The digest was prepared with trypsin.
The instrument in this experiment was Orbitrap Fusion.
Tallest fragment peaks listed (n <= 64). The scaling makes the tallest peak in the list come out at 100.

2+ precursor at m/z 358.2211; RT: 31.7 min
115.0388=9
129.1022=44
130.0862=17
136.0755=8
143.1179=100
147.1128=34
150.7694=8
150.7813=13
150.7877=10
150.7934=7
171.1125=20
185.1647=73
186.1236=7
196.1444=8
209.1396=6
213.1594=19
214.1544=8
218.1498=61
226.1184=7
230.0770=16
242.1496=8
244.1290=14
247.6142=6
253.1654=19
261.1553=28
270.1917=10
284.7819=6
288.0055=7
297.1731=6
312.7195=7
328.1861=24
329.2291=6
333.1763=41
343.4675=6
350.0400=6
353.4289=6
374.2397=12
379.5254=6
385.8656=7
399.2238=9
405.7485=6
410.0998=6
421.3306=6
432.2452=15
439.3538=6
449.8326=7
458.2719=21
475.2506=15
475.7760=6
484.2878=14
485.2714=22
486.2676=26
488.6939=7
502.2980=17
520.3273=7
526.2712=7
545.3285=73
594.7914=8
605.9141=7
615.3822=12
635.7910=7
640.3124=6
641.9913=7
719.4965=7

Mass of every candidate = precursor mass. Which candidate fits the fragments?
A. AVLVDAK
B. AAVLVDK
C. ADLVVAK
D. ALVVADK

A: AVLVDAK. The number of matched b and y ions is 6 for A, 2 for B, 3 for C and 3 for D.

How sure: 0.98
Ions assigned: 129.1022 y1-18, 130.0862 y1-17, 143.1179 a2, 147.1128 y1, 171.1125 b2, 218.1498 y2, 328.1861 internal LVD, 333.1763 y3, 399.2238 internal LVDA, 432.2452 y4, 545.3285 y5